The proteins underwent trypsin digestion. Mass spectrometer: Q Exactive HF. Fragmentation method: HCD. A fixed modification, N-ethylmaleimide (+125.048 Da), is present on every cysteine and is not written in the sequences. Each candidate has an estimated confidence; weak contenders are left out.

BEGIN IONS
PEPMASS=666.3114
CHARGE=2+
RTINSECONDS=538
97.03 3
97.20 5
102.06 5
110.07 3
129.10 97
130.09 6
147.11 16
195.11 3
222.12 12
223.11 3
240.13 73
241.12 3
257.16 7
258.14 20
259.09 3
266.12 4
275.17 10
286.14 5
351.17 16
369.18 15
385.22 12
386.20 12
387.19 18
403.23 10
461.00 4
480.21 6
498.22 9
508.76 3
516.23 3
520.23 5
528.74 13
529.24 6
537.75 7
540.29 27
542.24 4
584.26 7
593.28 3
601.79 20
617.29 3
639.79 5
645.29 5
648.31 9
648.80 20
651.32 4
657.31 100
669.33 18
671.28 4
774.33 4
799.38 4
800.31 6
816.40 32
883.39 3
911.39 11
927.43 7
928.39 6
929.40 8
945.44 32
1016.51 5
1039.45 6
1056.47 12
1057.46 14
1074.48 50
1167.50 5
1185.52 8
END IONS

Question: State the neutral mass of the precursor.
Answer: Neutral mass = 2 × (m/z − 1.00728) = 1330.608 Da.

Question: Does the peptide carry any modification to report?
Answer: Negative.

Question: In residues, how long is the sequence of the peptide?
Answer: Its length is 10 residues.

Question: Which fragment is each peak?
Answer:
ion	m/z
a1	102.06
imm. H	110.07
y1-H2O	129.10
y1-NH3	130.09
y1	147.11
b2-H2O	240.13
b2-NH3	241.12
y2-H2O	257.16
b2	258.14
internal-EE	259.09
internal-HQ	266.12
y2	275.17
b3-H2O	369.18
y3-H2O	385.22
y3-NH3	386.20
b3	387.19
y3	403.23
b4-H2O	498.22
b4	516.23
b8-H2O++	520.23
y8-H2O++	528.74
b8++	529.24
y8++	537.75
y4	540.29
internal-FEHQ	542.24
b9-H2O++	584.26
y9-NH3++	593.28
y9++	601.79
b5-H2O	645.29
y5-H2O	651.32
precursor-H2O++	657.31
y5	669.33
b6-H2O	774.33
y6-NH3	799.38
y6	816.40
b7-H2O	911.39
y7-H2O	927.43
b7	929.40
y7	945.44
b8-H2O	1039.45
y8-H2O	1056.47
b8	1057.46
y8	1074.48
b9-H2O	1167.50
b9	1185.52

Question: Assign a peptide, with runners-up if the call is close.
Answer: EKEEFEHQQK
Confidence: 90%

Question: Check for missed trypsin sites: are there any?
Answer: Uncut after K2; total 1.

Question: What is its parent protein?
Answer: Heat shock protein hsp-1 (hsp-1, P09446), residues 589 to 598.

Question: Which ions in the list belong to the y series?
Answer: y1, y2, y3, y4, y5, y6, y7, y8 and y9.

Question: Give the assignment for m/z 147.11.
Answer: The ion at m/z 147.11 is y1, corresponding to the last residue (K), charge 1+.